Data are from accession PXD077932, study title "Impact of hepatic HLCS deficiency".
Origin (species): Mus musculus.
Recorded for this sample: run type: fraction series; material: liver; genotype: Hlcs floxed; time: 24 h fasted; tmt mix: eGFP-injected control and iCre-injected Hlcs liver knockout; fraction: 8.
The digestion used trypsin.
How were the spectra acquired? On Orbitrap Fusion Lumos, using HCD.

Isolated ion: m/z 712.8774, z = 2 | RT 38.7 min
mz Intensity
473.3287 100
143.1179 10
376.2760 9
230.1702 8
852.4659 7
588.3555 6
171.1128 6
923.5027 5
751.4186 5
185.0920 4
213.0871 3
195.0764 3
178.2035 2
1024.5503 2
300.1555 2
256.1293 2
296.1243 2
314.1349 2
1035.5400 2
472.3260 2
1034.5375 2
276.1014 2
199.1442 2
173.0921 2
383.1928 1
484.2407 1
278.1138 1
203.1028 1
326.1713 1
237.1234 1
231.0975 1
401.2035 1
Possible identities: {"GLETTATYDPK(tmt)": 0.99}
Mods: a TMT 6/10/11-plex tag on K11 | Calculated mass: 1423.7398 Da | Bonds covered: 9 of 10 | Measured neutral mass: 1423.740 Da | Order not shown by the fragments: G1-L2
Ions assigned: 376.28 [y_1+]; 473.33 [y_2+]; 588.36 [y_3+]; 751.42 [y_4+]; 852.47 [y_5+]; 923.50 [y_6+]; 1024.55 [y_7+]; 171.11 [b_2+]; 300.16 [b_3+]; 401.20 [b_4+]; 383.19 [b_4-H2O+]; 484.24 [b_5-H2O+]; 143.12 [a_2+]; 173.09 [internal TA]; 185.09 [internal DP-CO]; 203.10 [internal TT]; 213.09 [internal DP]; 231.10 [internal ET]; 230.17 [cleaved tag]